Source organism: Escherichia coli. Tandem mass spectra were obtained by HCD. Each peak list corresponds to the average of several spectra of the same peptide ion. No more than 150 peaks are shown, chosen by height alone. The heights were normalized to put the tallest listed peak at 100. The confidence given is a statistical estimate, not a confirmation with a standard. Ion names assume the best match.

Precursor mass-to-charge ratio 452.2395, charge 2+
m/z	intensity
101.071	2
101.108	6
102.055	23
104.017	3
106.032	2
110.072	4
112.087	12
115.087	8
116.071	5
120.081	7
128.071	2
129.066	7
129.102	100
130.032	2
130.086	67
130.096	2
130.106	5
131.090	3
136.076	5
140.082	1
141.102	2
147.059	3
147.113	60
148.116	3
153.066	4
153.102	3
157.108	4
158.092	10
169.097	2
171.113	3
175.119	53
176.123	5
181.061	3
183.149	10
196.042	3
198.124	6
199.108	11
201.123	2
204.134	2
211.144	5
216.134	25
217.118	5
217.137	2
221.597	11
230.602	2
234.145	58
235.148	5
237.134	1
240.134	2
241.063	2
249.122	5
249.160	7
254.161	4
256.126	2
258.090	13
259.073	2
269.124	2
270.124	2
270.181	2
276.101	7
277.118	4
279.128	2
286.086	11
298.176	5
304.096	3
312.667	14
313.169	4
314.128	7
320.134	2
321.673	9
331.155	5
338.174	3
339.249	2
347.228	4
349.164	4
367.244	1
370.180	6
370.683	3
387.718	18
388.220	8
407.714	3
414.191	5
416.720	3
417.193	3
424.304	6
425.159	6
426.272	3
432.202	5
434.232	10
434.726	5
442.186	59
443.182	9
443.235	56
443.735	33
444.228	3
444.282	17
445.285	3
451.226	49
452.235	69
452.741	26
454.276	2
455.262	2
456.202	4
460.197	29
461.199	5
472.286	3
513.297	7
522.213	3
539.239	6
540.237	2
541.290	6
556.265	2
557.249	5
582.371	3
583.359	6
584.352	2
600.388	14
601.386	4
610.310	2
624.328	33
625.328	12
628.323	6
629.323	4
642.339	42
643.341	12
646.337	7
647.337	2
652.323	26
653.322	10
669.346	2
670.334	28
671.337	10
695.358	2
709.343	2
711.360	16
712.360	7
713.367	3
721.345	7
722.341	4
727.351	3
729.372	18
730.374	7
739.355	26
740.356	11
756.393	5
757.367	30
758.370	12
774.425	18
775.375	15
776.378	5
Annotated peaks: {"129.102": "y1-H2O", "452.235": "parent++", "130.086": "y1-NH3", "147.113": "y1", "442.186": "b3-H2O", "234.145": "y2", "443.235": "parent-H2O++", "642.339": "a5", "443.735": "parent-H2O++ 13C", "757.367": "b6", "460.197": "b3", "670.334": "b5", "452.741": "parent++ 13C", "739.355": "b6-H2O", "652.323": "b5-H2O", "216.134": "y2-H2O", "102.055": "a1", "729.372": "a6", "387.718": "y6++", "774.425": "y6", "444.282": "y4", "600.388": "y5", "643.341": "a5 13C", "758.370": "b6 13C", "112.087": "immonium R-NH3", "740.356": "b6-H2O 13C", "286.086": "b2-H2O", "183.149": "PL-CO internal", "671.337": "b5 13C", "653.322": "b5-H2O 13C", "443.182": "b3-H2O 13C", "388.220": "y6++ 13C", "730.374": "a6 13C", "276.101": "a2", "101.108": "immonium K", "583.359": "y5-NH3", "539.239": "b4-H2O", "541.290": "C[Propionamide]RPL internal", "370.180": "b6-H2O++", "331.155": "C[Propionamide]R internal", "557.249": "b4", "211.144": "PL internal", "461.199": "b3 13C", "298.176": "PLS internal", "217.118": "y2-NH3", "235.148": "y2 13C", "432.202": "a3", "347.228": "y3", "601.386": "y5 13C", "254.161": "RP internal", "304.096": "b2", "445.285": "y4 13C", "582.371": "y5-H2O", "148.116": "y1 13C", "426.272": "y4-H2O", "131.090": "y1-NH3 13C", "370.683": "b6-H2O++ 13C", "270.124": "b4-H2O++", "201.123": "LS internal", "454.276": "RPLS internal", "217.137": "y2-H2O 13C", "540.237": "b4-H2O 13C", "279.128": "b4++", "367.244": "RPL internal"}
Putative peptide: EC[Propionamide]RPLSK
Assignment confidence: 99%
Alternatives: none
Modifications: propionamide on C2
Molecular formula: C37H66N12O12S
Intensity explained: 67%
Bond coverage: 6 of 6
Source protein: Small ribosomal subunit protein uS17 (rpsQ, P0AG63)
Position in protein: 63-69
Protein's organism: Escherichia coli
Stretches of unproven order: none